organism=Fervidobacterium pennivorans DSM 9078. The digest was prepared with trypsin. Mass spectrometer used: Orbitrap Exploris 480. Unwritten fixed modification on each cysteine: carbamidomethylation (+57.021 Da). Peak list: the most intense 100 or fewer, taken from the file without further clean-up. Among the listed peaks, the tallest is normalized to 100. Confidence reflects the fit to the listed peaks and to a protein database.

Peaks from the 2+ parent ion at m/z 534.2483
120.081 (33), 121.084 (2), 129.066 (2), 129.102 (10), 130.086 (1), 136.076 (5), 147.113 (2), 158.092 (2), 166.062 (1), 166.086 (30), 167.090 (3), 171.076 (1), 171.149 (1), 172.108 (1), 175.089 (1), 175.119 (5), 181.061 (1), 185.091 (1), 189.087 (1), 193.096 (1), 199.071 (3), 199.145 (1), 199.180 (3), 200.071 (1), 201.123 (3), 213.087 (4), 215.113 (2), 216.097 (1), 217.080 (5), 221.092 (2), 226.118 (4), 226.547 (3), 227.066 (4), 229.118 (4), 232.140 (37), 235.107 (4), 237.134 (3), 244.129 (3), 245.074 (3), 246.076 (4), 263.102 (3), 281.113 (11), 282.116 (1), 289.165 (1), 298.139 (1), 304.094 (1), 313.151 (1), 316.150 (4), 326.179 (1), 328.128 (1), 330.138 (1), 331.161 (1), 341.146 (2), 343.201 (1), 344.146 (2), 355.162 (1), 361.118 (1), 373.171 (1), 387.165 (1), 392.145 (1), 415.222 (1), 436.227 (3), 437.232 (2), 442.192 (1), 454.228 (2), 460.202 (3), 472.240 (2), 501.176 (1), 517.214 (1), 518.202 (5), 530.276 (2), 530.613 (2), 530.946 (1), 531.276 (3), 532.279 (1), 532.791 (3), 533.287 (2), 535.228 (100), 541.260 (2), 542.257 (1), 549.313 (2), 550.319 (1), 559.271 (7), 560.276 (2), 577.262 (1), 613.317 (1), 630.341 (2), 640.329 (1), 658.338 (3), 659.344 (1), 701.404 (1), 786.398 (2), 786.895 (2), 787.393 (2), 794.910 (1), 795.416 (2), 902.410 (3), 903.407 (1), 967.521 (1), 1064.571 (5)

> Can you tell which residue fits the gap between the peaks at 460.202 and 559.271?
gap=99.069; residue=valine (V); residue mass=99.068

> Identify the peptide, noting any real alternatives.
  DKSEVVEDF (99%)

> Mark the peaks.
* 120.081 = F immonium
* 121.084 = F immonium iso1
* 166.086 = y1+
* 167.090 = y1+ iso1
* 226.118 = b2-H2O+
* 244.129 = b2+
* 263.102 = y2-H2O+
* 281.113 = y2+
* 282.116 = y2+ iso1
* 298.139 = SEV-H2O internal
* 313.151 = b3-H2O+
* 316.150 = SEV internal
* 331.161 = b3+
* 344.146 = VED internal
* 392.145 = y3-H2O+
* 442.192 = b4-H2O+
* 460.202 = b4+
* 531.276 = a5+
* 532.279 = a5+ iso1
* 541.260 = b5-H2O+
* 559.271 = b5+
* 560.276 = b5+ iso1
* 630.341 = a6+
* 640.329 = b6-H2O+
* 658.338 = b6+
* 659.344 = b6+ iso1
* 902.410 = b8+
* 903.407 = b8+ iso1

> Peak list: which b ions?
b2, b3, b4, b5, b6 and b8.

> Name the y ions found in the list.
y1 and y2.

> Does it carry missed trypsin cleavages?
No cut occurred after K2, so the count is 1.